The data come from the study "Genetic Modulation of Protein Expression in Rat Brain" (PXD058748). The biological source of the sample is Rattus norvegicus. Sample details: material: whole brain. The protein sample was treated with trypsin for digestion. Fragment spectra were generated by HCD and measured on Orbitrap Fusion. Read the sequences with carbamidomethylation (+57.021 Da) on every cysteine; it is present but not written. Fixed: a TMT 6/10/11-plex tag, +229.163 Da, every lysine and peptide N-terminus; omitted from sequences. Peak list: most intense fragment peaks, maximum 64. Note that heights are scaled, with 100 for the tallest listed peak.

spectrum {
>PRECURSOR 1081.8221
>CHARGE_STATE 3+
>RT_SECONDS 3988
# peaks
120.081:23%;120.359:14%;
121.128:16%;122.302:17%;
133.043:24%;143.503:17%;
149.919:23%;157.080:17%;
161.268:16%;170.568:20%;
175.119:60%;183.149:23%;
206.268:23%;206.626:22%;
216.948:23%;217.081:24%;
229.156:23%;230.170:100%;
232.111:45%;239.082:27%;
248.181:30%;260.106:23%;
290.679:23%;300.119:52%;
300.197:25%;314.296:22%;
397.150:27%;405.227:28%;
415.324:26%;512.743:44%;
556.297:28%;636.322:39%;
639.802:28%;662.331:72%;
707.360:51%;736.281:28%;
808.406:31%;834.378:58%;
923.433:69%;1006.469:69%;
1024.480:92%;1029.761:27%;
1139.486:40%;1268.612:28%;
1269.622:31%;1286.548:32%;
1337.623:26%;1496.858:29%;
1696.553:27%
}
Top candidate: YDQATDTIMCVTESIFSSMGDAGEMVR
Match confidence: high
Elemental formula: C132[13C]4H216N33[15N]O49S4
Calculated monoisotopic mass: 3242.4443 Da
Mass error: +0.1 ppm
Cleavages seen: 12 of 26
Observed mass: 3242.444 Da
Identified fragments: tag ion 230.170, b7+ 1024.480, y6+ 662.331, b6+ 923.433, b7-H2O+ 1006.469, y1+ 175.119, y8+ 834.378, b4+ 707.360, internal CV-CO 232.111, y11+ 1139.486, b3+ 636.322, y12+ 1286.548, b9+ 13C 1269.622, b5+ 808.406, b9+ 1268.612, y3+ 405.227, internal TD 217.081, immonium C(cam) 133.043, immonium F 120.081, internal CV 260.106